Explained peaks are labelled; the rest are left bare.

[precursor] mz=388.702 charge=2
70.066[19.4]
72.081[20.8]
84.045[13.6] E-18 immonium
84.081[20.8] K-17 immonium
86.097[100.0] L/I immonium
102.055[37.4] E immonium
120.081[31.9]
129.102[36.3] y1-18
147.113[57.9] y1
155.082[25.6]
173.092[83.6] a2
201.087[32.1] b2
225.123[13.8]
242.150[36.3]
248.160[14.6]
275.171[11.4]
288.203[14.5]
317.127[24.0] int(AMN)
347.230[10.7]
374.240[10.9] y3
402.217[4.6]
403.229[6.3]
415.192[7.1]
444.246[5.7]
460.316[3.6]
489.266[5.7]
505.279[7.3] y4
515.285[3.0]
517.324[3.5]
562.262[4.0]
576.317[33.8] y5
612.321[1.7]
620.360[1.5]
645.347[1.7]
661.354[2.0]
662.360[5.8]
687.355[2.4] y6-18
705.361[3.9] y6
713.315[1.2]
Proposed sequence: AEAMNIK
Confidence: almost certain, 99%
PTMs: none; Theoretical neutral mass: 775.3898 Da; Explained intensity: 64%; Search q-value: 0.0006; Source protein: Lysine-specific demethylase 5B (Kdm5b, Q80Y84); Position in protein: 236-242; Protein's organism: Mus musculus; Precursor neutral mass: 775.389 Da; Order taken from the database: N5-I6

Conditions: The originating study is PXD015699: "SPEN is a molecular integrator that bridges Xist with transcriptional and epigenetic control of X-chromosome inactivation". Species of origin: Mus musculus. Enzyme: trypsin. Instrument: Q Exactive HF-X, HCD.